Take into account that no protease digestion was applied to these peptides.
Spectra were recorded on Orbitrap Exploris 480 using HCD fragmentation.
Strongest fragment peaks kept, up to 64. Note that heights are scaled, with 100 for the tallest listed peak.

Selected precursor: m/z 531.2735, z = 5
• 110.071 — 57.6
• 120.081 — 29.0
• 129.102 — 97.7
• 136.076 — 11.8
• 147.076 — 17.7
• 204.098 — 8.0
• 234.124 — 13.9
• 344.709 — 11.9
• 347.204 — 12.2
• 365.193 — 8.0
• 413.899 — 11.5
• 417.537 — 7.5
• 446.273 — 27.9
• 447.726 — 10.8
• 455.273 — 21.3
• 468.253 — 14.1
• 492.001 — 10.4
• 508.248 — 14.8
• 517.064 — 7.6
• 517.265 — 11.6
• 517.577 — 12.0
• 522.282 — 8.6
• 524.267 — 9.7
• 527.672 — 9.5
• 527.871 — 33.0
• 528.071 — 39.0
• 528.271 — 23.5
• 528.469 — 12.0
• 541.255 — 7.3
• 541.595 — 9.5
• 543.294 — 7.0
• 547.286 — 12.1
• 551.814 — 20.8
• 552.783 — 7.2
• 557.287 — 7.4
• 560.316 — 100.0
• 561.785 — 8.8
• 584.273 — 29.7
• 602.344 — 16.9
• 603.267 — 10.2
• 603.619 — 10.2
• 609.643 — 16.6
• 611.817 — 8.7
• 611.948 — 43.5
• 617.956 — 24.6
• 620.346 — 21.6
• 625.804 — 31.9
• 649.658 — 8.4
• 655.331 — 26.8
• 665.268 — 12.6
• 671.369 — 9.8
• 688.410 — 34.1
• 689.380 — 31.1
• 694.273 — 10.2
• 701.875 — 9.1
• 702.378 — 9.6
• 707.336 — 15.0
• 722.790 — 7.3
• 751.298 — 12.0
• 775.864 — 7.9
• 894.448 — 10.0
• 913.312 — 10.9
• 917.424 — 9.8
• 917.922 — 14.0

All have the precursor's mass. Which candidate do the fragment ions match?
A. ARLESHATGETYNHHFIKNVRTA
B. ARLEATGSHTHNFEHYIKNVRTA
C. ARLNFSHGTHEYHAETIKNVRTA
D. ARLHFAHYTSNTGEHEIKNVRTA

Chosen: C (ARLNFSHGTHEYHAETIKNVRTA). Ion types: b and y; matched: 6 for A, 7 for B, 22 for C and 6 for D.

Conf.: near certain, 99%
Peak annotations:
110.07: imm(H)
120.08: imm(F)
136.08: imm(Y)
344.71: y6++
347.20: y3+
413.90: y11+++
417.54: b11+++
446.27: y4+
455.27: b4+
468.25: y12+++
517.06: y22^5
517.27: y22^5 13C
517.58: b13+++
527.67: prec-H2O^5
527.87: prec-NH3^5
528.07: prec-NH3^5 13C
528.27: prec-NH3^5 13C2
528.47: prec-NH3^5 13C3
541.26: b14+++
541.60: b14+++ 13C
543.29: y5-NH3+
551.81: y10++
560.32: y5+
584.27: b15+++
602.34: b5+
609.64: y16+++
617.96: b16+++
620.35: y11++
625.80: b11++
655.33: y17+++
671.37: b6-H2O+
688.41: y6+
701.88: y12++
702.38: y12++ 13C
707.34: b12++
775.86: b13++
917.42: b16-H2O++
917.92: b16-NH3++